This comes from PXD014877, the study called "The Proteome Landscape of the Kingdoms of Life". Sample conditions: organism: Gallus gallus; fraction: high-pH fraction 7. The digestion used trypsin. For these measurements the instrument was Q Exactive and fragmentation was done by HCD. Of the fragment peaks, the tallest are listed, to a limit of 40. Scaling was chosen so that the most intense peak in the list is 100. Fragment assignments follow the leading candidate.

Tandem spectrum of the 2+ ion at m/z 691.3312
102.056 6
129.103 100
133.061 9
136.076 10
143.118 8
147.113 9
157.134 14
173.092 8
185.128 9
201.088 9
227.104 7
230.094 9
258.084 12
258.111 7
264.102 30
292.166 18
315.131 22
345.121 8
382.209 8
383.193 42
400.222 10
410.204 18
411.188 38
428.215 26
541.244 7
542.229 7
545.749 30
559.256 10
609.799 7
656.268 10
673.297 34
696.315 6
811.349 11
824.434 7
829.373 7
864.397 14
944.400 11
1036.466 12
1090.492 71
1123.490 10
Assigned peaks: 129.103 (y1-H2O), 1090.492 (y10), 545.749 (y10(2+)), 292.166 (b2), 864.397 (y8), 136.076 (imm Y), 147.113 (y1), 609.799 (y11(2+)), 102.056 (imm E)
Interpretation: YKPESDDLTADK
Confidence in the match: 85%
Other candidates: other (15%)
Modifications: none; Molecular formula: C59H92N14O24; Backbone bonds with an ion: 4 of 11; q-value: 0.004; Protein: Protein disulfide-isomerase (P4HB, P09102); Organism: Gallus gallus; Measured neutral mass: 1380.648 Da; Order not shown by the fragments: P3-E4, S5-D11